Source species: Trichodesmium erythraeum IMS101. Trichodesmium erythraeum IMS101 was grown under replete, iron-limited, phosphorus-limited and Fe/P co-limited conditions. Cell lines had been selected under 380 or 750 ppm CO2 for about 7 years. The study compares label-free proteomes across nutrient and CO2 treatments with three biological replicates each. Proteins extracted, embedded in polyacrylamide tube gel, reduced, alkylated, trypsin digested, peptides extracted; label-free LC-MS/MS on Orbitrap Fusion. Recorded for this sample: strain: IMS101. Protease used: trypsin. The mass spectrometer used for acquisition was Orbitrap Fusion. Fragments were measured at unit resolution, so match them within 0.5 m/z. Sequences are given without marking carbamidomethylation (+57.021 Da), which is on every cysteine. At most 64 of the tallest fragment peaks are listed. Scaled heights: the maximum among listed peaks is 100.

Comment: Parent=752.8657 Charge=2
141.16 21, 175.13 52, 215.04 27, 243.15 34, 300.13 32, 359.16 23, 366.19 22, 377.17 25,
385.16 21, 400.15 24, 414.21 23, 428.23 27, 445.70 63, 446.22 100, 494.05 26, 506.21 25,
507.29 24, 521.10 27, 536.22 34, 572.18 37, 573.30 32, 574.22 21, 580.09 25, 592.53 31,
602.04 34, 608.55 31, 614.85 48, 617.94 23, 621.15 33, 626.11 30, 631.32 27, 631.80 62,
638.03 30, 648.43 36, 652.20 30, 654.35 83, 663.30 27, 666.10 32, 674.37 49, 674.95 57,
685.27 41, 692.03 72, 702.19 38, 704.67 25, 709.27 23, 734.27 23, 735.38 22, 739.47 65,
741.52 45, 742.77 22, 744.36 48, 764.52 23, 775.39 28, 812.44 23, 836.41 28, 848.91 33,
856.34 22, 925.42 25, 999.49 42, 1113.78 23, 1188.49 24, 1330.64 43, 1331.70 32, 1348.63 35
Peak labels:
y1: 175.13
y3: 377.17
y4: 506.21
y5: 621.15
y7++: 446.22
y11++: 631.80
b2: 243.15
b3: 300.13
b9: 999.49
b12: 1330.64
y3-H2O: 359.16
y10-NH3: 1188.49
a2: 215.04
a4: 385.16
b12 13C: 1331.70
Call: IEGISDIRDESDR [0.99]
Modifications: none
Elemental formula: C60H101N19O26
Error: +0.2 ppm
Intensity explained: 26%
Bond coverage: 7 of 12
From protein: DNA gyrase subunit A (gyrA, Q10X34)
Organism: Trichodesmium erythraeum